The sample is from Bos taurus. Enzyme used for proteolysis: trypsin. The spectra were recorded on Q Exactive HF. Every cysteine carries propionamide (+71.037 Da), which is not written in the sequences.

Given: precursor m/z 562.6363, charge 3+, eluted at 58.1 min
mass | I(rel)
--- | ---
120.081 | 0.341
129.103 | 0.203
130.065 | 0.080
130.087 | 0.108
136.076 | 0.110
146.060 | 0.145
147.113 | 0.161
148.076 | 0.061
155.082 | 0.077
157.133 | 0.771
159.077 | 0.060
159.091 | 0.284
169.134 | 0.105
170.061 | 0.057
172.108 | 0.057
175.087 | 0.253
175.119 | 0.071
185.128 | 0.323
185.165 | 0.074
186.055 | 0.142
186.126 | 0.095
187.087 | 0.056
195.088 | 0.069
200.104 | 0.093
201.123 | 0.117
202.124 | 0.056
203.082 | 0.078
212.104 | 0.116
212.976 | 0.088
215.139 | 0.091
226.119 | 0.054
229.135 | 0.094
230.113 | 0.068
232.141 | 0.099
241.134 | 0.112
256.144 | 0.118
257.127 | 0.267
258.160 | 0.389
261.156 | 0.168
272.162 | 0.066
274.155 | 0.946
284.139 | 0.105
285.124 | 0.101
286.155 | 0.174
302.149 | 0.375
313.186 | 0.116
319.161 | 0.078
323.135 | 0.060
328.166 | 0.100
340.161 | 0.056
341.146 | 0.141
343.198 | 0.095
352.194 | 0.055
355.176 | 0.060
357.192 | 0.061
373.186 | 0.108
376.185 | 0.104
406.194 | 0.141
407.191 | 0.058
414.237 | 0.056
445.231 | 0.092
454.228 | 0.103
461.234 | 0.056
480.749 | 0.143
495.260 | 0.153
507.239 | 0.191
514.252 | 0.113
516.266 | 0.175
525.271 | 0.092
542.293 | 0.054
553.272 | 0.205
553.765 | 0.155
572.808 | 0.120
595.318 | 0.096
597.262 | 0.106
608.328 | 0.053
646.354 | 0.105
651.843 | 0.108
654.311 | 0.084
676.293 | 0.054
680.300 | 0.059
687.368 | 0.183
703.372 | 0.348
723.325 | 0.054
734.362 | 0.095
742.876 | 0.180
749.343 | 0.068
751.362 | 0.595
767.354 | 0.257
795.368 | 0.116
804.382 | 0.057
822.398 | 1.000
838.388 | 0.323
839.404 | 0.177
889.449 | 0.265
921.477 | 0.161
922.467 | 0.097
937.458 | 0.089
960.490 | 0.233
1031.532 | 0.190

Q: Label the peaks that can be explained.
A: 147.113 = y1 +K; 261.156 = y2 +N; 461.234 = y4 +AE; 646.354 = y6 +GK; 703.372 = y7 +G; 352.194 = y7^2+; 889.449 = y8 +W; 445.231 = y8^2+; 960.490 = y9 +A; 480.749 = y9^2+; 1031.532 = y10 +A; 516.266 = y10^2+; 572.808 = y11^2+ +L; 608.328 = y12^2+ +A; 651.843 = y13^2+ +S; 687.368 = y14^2+ +A; 185.128 = b2 +AL; 313.186 = b3 +Q; 542.293 = b6 +ASA; 129.103 = y1-18; 130.087 = y1-17; 187.087 = y3-17^2+; 742.876 = y15-17^2+; 454.228 = b5-17; 525.271 = b6-17; 157.133 = a2; 212.104 = internal ASA-18; 230.113 = internal ASA; 272.162 = internal SAL; 343.198 = internal ASAL; 159.091 = W immonium

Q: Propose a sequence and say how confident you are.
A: ALQASALAAWGGKAENK (confidence 99%)

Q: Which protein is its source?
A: Fructose-bisphosphate aldolase B (ALDOB, Q3T0S5), residues 305 to 321.

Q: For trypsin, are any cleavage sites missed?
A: Cleavage was missed after K13, for a total of 1.

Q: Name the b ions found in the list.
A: b2, b3 and b6.

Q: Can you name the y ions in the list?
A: y1, y2, y4, y6, y7, y8, y9, y10, y11, y12, y13 and y14.